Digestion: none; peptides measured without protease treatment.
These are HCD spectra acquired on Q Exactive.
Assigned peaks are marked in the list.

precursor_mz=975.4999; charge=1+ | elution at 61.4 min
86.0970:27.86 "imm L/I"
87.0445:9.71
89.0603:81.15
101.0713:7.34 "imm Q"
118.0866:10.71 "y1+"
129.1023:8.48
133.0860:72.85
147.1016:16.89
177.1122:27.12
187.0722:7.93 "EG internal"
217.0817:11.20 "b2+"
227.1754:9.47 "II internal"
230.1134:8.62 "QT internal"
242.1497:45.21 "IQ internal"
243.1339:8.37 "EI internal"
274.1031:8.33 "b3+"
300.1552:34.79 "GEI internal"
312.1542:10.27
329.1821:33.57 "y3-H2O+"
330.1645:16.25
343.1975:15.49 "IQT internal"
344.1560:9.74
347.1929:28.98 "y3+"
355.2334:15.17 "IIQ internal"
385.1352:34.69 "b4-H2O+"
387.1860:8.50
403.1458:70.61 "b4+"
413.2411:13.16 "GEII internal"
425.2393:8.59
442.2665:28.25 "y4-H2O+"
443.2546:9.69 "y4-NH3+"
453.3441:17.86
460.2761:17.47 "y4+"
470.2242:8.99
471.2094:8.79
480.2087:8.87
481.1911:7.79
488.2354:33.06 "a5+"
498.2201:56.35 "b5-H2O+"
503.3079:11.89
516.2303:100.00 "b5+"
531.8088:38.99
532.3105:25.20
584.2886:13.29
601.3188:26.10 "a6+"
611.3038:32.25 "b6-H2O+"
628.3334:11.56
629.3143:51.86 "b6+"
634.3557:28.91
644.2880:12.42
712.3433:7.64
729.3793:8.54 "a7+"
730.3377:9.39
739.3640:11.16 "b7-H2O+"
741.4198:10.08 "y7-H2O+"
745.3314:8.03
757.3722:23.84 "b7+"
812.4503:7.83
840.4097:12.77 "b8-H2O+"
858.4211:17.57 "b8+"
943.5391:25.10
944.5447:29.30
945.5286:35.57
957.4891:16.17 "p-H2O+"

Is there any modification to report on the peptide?
No modifications to list.

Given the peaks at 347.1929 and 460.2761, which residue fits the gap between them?
The step is 113.0832; leucine or isoleucine (L/I) has residue mass 113.0841 and matches it.

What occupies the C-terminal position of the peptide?
It is valine (V).

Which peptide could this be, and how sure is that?
SEGEIIQTV 0.99

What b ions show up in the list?
b2, b3, b4, b5, b6, b7 and b8.